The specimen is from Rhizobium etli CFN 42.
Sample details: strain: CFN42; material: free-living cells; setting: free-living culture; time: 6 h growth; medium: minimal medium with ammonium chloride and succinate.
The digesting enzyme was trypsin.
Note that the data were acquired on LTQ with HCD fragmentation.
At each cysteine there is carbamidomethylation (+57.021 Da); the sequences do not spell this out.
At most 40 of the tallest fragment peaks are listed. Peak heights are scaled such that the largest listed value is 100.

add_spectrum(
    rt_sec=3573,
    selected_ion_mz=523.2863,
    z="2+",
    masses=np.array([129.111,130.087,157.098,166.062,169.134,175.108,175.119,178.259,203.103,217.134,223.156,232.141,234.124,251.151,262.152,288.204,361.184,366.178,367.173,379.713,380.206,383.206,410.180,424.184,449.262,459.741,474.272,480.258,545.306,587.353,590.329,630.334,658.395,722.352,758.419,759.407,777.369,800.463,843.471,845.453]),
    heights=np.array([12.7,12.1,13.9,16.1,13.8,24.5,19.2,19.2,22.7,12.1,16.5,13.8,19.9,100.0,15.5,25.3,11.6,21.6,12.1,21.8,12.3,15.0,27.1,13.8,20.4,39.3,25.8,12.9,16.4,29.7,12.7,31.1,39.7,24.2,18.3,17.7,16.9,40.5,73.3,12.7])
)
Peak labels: a2+ (175.108), y1+ (175.119), b2+ (203.103), y2+ (232.141), y3+ (361.184), y4+ (474.272), y5+ (587.353), y6+ (658.395), y8+ (843.471)
Match: TTGQALLEGR
Confidence: 99%
Modified residues: none
Monoisotopic mass: 1044.5564 Da
Precursor mass error: +1.6 ppm
Bond coverage: 7 of 9
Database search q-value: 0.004
Protein: Oligopeptide ABC transporter, ATP-binding protein (oppD, Q2K5M1)
Species: Rhizobium etli
Precursor neutral mass: 1044.558 Da
Residues the ladder does not order: G3-Q4